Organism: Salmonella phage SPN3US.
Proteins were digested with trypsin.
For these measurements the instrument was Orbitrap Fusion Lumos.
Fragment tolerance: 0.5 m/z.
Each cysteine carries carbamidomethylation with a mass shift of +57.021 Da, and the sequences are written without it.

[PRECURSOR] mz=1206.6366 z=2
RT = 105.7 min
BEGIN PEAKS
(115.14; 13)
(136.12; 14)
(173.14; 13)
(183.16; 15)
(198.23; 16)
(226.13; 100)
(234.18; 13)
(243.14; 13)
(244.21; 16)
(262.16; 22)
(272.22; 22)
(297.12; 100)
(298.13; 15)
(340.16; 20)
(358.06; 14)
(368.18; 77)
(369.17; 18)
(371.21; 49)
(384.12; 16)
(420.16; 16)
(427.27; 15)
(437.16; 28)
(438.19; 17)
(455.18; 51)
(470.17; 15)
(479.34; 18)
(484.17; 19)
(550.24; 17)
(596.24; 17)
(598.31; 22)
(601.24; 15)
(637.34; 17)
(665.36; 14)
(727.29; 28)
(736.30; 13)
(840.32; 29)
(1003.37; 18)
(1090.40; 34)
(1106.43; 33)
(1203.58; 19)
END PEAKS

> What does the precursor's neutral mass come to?
Applying (m/z − 1.00728) × 2 yields 2411.259 Da.

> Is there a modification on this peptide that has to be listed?
Nope.

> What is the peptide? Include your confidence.
SIPQAASPLASWLSYLENLHSK
Assignment confidence: 99%

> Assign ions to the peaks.
234.18 y2 | 371.21 y3 | 484.17 y4 | 598.31 y5 | 727.29 y6 | 840.32 y7 | 1003.37 y8 | 1090.40 y9 | 1203.58 y10 | 1106.43 y20²⁺ | 183.16 b2-H2O | 479.34 b5-H2O | 550.24 b6-H2O | 637.34 b7-H2O | 173.14 a2 | 136.12 Imm-Y

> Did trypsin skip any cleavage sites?
Zero.

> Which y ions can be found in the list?
y2, y3, y4, y5, y6, y7, y8, y9, y10 and y20.

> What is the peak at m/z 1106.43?
m/z 1106.43 is identified as y20²⁺, representing the last 20 residues (PQAASPLASWLSYLENLHSK), charge 2+.